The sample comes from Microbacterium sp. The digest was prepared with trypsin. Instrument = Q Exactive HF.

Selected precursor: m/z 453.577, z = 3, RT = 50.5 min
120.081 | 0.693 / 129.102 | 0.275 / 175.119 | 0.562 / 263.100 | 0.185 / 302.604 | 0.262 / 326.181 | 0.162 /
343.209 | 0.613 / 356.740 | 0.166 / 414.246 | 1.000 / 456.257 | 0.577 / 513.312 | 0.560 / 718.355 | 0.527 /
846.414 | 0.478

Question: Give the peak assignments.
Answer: y1 +R = 175.119, y3 +PA = 343.209, y4 +A = 414.246, y5 +V = 513.312, b4 = 456.257, b6 +FD = 718.355, b7 +Q = 846.414, y3-NH3 = 326.181, internal FD = 263.100, immonium F = 120.081

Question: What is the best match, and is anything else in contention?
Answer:
  RGLEFDQVAPAR, 0.99

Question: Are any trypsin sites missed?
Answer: The chain stayed uncut after R1, which makes 1.

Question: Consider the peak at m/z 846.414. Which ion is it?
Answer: At m/z 846.414 the ion is b7, which denotes the first 7 residues (RGLEFDQ), charge 1+.

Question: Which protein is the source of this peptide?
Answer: Small ribosomal subunit protein uS5 (rpsE, A0A147EWL0, Microbacterium testaceum), residues 202 to 213 (shared; other genes: 1).